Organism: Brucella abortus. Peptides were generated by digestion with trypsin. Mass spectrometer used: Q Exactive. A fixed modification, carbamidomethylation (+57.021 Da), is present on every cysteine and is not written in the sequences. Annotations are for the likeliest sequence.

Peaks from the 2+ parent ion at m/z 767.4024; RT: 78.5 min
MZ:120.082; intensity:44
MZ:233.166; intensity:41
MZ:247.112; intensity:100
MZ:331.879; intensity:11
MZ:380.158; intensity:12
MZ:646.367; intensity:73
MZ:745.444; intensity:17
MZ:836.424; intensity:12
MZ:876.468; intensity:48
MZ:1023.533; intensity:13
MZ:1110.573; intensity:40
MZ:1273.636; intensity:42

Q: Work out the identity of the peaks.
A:
646.367	y6
745.444	y7
876.468	y8
1023.533	y9
1110.573	y10
1273.636	y11
233.166	a2
120.082	Imm-F

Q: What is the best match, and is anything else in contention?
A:
1) IFYSFMVPIFGGR, 99%